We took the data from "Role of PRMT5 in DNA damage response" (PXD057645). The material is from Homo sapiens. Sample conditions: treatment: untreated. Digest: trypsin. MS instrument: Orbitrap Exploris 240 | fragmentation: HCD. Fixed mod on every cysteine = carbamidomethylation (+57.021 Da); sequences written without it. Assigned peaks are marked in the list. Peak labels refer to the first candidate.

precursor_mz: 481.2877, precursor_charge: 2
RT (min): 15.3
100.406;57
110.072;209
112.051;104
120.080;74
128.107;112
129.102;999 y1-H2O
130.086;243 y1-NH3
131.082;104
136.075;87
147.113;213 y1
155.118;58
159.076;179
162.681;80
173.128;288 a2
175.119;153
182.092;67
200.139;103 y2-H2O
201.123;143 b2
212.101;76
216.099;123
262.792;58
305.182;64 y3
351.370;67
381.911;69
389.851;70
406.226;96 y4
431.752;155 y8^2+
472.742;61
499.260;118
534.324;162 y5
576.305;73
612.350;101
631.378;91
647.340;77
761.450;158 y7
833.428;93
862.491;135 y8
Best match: VTNIKTSAK, 99%
Mods: none
Formula: C41H76N12O14
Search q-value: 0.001
Source protein: WD repeat-containing protein 3 (WDR3, Q9UNX4)
Protein positions: 356-364
Taxon: Homo sapiens
Neutral mass: 960.561 Da
Residues whose order the peaks leave open: N3-I4, S7-A8